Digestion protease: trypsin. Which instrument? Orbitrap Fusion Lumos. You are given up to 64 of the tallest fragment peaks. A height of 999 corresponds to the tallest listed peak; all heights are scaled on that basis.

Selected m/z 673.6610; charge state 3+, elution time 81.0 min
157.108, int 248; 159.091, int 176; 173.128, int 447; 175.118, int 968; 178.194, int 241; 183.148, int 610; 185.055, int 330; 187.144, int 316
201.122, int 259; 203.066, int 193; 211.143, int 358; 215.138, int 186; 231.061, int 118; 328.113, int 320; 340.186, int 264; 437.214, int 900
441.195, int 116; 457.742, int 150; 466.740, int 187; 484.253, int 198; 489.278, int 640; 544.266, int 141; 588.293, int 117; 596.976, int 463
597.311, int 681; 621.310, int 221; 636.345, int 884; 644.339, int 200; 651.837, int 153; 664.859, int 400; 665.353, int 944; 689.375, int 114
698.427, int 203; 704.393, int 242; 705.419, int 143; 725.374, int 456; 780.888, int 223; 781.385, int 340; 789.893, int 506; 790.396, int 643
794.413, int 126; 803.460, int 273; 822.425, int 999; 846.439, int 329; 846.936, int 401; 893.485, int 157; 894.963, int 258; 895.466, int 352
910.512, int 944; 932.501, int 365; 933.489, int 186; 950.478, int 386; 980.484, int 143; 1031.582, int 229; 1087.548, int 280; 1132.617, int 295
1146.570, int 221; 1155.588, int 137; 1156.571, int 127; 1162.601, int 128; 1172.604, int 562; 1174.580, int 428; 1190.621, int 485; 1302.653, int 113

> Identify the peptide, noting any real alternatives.
DDPLEFKSHQWFGASVR
Confidence in the match: 99%

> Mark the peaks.
175.118  y1
489.278  y5
636.345  y6
822.425  y7
950.478  y8
1087.548  y9
544.266  y9++
1174.580  y10
1302.653  y11
651.837  y11++
725.374  y12++
789.893  y13++
846.439  y14++
894.963  y15++
596.976  y15+++
231.061  b2
328.113  b3
441.195  b4
157.108  y1-H2O
466.740  y8-H2O++
1156.571  y10-H2O
780.888  y13-H2O++
781.385  y13-NH3++
203.066  a2
340.186  PLE internal
159.091  immonium W
597.311  y15+++ iso1
790.396  y13++ iso1
846.936  y14++ iso1
895.466  y15++ iso1